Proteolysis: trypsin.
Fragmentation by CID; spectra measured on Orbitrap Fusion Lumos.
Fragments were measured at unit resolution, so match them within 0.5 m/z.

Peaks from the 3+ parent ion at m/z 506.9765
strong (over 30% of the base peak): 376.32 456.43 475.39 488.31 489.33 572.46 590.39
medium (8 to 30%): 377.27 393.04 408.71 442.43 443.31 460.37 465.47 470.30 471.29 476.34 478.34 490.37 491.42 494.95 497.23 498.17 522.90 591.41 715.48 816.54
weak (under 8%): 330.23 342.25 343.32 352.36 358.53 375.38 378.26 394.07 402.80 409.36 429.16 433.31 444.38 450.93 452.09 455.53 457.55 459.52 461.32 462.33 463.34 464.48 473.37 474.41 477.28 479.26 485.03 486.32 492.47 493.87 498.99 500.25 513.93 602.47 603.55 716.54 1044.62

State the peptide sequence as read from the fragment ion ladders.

Precursor at m/z 506.9765 and 3+, hence neutral mass 1517.908 Da.

Reading the y ions from the C-terminus, with water plus a proton (19.018) as the start:
y1 376.32: +357.30 = K(+229.16)
y2 475.39: +99.07 = V
y3 590.39: +115.00 = D
The gap from the last y ion to the whole peptide (MH+) is 928.52, which corresponds to an open gap

We read the b series from the N-terminus, starting from a proton (1.007):
b 602.47: +601.46 = possibly W + W, after taking off the terminal +229.16
b 715.48: +113.01 = L/I
b 816.54: +101.06 = T
b 1044.62: +228.08 = a gap that fits D + L/I, or E + V, or M + P, or N + N (order open)
Delta (MH+ - H2O - last b): 456.28 = a gap that fits K(+229.16) + V (order open)

Given the precursor mass, the b ion at 816.54 and the y ion at 590.39 break bonds that are 112.99 apart: L/I

Reading, N- to C-terminus: [gap 601.46]LTLDVK(tmt) (unresolved stretches are given as masses). Mass does not tell L from I, so L stands for either.

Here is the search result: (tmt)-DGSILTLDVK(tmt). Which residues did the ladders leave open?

(tmt)-DGSI accounts for the 601.46 gap (calc. 601.327).
Peptide mass: 1517.907 Da (calculated).

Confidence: firm, 99%
Ions assigned: y1 (376.32); y1 isotope (377.27); y5++ (402.80); b6++ (408.71); b7-H2O++ (456.43); y6++ (459.52); b7++ (465.47); b3-H2O (471.29); y2 (475.39); y2 isotope (476.34); b8++ (522.90); b9++ (572.46); y3 (590.39); y3 isotope (591.41); b4 (602.47); b5 (715.48); b5 isotope (716.54); b6 (816.54); b8 (1044.62)